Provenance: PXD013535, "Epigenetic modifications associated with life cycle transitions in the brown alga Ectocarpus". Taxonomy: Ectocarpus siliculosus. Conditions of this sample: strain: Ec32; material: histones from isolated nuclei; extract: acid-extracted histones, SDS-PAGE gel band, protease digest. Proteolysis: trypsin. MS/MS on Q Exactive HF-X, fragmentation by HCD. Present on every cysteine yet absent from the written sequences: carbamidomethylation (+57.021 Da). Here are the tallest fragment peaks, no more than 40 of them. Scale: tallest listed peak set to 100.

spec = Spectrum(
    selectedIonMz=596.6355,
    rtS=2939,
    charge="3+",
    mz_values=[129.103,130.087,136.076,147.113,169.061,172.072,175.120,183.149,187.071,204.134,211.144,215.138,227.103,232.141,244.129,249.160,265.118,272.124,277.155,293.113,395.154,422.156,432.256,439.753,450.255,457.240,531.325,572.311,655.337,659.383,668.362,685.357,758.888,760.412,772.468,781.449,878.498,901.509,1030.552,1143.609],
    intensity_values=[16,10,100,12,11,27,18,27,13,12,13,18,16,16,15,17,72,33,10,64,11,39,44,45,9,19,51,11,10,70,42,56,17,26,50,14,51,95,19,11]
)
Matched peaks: y(1) +K (147.113); y(2) +G (204.134); y(11) (1143.609); y(11)++ (572.311); y(13)++ +PE (685.357); y(14)++ +F (758.888); b(3) +DGV (272.124); y(1)-H2O (129.103); y(1)-NH3 (130.087); a(3) (244.129)
Candidate peptides:
1. DGVFPETSNEGRVPVGK (0.90)
Modified residues: none | Monoisotopic mass: 1786.8850 Da | Explained intensity: 16% | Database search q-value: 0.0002 | From protein: Photosystem I reaction center subunit II (psaD, D1J785) | Protein's organism: Ectocarpus siliculosus | Neutral mass: 1786.885 Da
Another precursor seems to contribute: YEELQVTVGR, charge 2, m/z 597.31; its peaks: y(1) (175.120); y(2) (232.141); b(2) (293.113); b(3) (422.156); y(4) (432.256); y(5) (531.325); y(6) (659.383); y(7) (772.468); y(8) (901.509); y(9) (1030.552)